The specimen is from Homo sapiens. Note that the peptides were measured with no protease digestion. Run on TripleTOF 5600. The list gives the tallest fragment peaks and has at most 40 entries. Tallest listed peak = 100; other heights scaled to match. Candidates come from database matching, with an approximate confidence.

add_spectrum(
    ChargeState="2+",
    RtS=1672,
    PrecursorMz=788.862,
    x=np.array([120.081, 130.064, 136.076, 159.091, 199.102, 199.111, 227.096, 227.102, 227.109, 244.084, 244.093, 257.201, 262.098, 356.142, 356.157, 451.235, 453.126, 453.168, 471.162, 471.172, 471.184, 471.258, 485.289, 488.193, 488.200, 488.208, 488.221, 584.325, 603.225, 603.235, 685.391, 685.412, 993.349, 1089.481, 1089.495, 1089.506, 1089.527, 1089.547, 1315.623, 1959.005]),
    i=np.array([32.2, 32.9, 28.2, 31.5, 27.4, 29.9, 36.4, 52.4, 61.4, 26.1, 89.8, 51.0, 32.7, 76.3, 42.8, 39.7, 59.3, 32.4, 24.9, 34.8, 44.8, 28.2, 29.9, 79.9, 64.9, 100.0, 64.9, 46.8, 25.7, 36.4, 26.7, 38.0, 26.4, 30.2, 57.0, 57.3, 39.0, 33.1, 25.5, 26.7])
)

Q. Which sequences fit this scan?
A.
- NKDLLTCWDPEEN | 99%

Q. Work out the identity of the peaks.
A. 262.098: y2, 488.200: y4, 603.225: y5, 993.349: y8, 471.258: b4, 685.391: b6, 1089.506: b9, 1315.623: b11, 244.093: y2-H2O, 471.172: y4-NH3, 356.142: int. PEE, 159.091: imm(W)